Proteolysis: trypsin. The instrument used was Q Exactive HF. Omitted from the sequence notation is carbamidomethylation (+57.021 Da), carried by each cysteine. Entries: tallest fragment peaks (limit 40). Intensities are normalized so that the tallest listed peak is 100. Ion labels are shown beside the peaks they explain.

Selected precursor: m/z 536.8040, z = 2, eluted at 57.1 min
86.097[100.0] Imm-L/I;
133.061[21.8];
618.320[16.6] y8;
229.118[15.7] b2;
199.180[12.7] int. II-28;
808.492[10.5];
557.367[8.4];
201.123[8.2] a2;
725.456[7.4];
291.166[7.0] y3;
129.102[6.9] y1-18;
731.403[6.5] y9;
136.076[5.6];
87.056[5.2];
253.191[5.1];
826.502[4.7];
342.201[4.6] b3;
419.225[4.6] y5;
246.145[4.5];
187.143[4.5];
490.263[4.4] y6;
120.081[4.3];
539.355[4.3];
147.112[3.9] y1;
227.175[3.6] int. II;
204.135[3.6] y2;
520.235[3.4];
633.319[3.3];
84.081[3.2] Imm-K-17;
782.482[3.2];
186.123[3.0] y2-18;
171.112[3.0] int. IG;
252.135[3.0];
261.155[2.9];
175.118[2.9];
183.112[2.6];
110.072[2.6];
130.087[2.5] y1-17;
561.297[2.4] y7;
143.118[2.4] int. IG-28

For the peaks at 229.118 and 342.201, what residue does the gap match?
The peaks are 113.083 apart, matching leucine or isoleucine (L/I) with residue mass 113.084.

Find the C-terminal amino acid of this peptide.
Lysine [K].

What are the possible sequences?
IDIIGAAGASGK
Estimated probability: 99%

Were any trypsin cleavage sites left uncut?
It has none.

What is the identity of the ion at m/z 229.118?
The ion b2 accounts for m/z 229.118: the first 2 residues (ID), charge 1+.

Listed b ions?
b2 and b3.